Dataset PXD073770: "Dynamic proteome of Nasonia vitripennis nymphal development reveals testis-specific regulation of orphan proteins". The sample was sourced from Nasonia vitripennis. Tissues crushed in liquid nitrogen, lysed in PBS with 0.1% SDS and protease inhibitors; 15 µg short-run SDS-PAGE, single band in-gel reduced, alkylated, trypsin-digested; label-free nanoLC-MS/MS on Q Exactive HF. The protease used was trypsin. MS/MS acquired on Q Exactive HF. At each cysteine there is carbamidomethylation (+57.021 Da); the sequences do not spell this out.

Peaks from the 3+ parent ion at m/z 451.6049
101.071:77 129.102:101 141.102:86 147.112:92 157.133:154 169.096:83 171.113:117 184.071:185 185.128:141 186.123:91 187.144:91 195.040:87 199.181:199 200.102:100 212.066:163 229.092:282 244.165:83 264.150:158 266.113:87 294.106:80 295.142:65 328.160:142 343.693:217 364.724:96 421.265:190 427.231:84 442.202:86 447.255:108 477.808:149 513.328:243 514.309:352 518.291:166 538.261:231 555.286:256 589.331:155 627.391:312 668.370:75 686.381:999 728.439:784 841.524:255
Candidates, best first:
- NNVALITLNRPK (high)
Modified residues: none | Calculated monoisotopic mass: 1351.7936 Da | Mass error: -0.5 ppm | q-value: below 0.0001 | Taxon: Nasonia vitripennis | Observed mass: 1351.793 Da | Residues the ladder does not order: N9-R10
Assignments: y1-18 (129.102), y1 (147.112), internal-AL-28 (157.133), internal-VA (171.113), internal-AL (185.128), b2-17 (212.066), b2 (229.092), y2 (244.165), b3 (328.160), y6^2 (364.724), y7^2 (421.265), y8^2 (477.808), y9^2 (513.328), y4 (514.309), y5 (627.391), y6 (728.439), y7 (841.524)
Looks chimeric with: GAAQNIIPAATGAAK (3+, m/z 451.92): b3 (200.102), b5 (442.202), y5 (447.255), y6 (518.291), b6 (555.286), y7 (589.331), b7 (668.370), y8 (686.381)